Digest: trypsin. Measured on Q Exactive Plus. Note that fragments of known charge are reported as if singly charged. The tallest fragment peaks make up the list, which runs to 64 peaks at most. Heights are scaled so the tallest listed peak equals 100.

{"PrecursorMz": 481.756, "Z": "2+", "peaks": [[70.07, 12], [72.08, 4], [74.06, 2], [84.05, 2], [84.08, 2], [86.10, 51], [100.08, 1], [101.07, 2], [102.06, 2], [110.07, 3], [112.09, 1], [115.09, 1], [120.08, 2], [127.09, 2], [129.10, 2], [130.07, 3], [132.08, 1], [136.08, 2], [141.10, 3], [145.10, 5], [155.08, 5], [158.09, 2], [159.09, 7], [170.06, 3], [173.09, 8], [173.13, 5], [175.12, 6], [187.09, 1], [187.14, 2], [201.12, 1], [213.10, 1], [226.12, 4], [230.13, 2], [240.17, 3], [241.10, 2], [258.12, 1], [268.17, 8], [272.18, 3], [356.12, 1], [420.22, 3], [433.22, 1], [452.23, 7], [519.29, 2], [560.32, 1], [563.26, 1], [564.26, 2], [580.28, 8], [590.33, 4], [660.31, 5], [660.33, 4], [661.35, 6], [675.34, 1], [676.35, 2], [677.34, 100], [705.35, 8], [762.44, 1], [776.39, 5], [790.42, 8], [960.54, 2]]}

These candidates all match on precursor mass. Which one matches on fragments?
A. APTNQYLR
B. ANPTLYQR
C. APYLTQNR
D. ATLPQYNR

ATLPQYNR (D). Totals of matched b and y ions: 1 for A, 2 for B, 1 for C and 6 for D.

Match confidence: confident, 99%
Explained peaks: y5+ (677.34) | imm L/I (86.10) | imm P (70.07) | y4+ (580.28) | y6+ (790.42) | b3-H2O+ (268.17) | b2+ (173.09) | y3+ (452.23) | y1+ (175.12) | y5-NH3+ (660.31) | a2+ (145.10) | b2-H2O+ (155.08) | internal PQ (226.12) | imm Q (101.07) | imm Q-NH3 (84.05) | y1-NH3+ (158.09) | imm T (74.06) | imm Y (136.08) | imm R-NH3 (112.09) | y4-NH3+ (563.26)